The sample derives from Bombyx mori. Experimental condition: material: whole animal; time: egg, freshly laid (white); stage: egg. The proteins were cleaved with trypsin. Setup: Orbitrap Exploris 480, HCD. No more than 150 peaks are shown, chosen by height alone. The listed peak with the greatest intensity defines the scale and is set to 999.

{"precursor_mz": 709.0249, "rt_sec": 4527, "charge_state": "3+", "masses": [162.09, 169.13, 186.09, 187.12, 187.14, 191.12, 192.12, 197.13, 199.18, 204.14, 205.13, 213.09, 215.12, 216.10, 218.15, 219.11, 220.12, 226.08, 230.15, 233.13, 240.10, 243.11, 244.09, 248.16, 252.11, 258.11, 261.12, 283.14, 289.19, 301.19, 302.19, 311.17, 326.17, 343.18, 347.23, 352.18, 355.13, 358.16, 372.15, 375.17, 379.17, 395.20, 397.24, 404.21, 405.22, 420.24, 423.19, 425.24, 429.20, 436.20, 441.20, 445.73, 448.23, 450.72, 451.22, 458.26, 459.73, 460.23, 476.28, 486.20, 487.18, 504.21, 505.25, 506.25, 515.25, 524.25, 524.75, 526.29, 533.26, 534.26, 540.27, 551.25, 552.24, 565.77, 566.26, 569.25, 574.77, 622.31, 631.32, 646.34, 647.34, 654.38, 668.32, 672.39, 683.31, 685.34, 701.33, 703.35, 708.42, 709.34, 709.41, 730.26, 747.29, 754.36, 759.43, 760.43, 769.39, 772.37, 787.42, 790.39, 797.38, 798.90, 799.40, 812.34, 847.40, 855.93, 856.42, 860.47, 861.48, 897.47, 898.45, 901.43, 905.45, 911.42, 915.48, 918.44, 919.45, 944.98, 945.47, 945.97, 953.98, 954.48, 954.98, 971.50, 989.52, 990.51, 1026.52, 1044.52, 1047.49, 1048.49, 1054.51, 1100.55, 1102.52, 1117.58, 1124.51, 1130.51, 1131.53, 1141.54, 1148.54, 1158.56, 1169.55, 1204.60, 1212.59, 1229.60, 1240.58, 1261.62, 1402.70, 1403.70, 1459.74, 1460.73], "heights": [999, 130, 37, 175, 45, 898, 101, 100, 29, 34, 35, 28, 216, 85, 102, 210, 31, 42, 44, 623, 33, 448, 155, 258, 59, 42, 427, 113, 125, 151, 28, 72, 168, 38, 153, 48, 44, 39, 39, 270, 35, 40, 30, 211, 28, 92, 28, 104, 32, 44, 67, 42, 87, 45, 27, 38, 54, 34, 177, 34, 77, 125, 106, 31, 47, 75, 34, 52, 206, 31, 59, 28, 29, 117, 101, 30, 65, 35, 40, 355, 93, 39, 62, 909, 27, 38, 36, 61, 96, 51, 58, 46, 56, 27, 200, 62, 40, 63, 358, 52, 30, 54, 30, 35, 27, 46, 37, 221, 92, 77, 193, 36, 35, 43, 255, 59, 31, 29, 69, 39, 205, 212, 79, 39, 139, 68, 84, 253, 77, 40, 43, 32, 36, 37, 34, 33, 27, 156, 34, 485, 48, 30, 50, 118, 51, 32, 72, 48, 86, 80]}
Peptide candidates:
1. AFPVNHGPTSQETLLEDAAK [99%]
Modified residues: none
Molecular formula: C93H145N25O32
Monoisotopic mass: 2124.0487 Da
Share of listed intensity explained: 30%
From protein: Ubiquitin carboxyl-terminal hydrolase (101746072, E5EVW1)
Protein positions: 187-206
Organism: Bombyx mori
Measured neutral mass: 2124.053 Da
Peak labels:
m/z 218.15: y2
m/z 289.19: y3
m/z 404.21: y4
m/z 533.26: y5
m/z 646.34: y6
m/z 759.43: y7
m/z 860.47: y8
m/z 989.52: y9
m/z 1117.58: y10
m/z 1204.60: y11
m/z 1402.70: y13
m/z 1459.74: y14
m/z 798.90: y15 2+
m/z 855.93: y16 2+
m/z 905.45: y17 2+
m/z 953.98: y18 2+
m/z 685.34: y19 3+
m/z 219.11: b2
m/z 515.25: y5-H2O
m/z 971.50: y9-H2O
m/z 1100.55: y10-NH3
m/z 790.39: y15-NH3 2+
m/z 847.40: y16-NH3 2+
m/z 944.98: y18-H2O 2+
m/z 191.12: a2
m/z 703.35: precursor-NH3 3+
m/z 258.11: internal DAA
m/z 311.17: internal PVN
m/z 429.20: internal LEDA
m/z 448.23: internal PVNH
m/z 505.25: internal PVNHG
m/z 192.12: a2 M+1
m/z 220.12: b2 M+1
m/z 405.22: y4 M+1
m/z 534.26: y5 M+1
m/z 647.34: y6 M+1
m/z 760.43: y7 M+1
m/z 799.40: y15 2+ M+1
m/z 861.48: y8 M+1
m/z 954.48: y18 2+ M+1
m/z 954.98: y18 2+ M+2
m/z 990.51: y9 M+1
m/z 1403.70: y13 M+1
m/z 1460.73: y14 M+1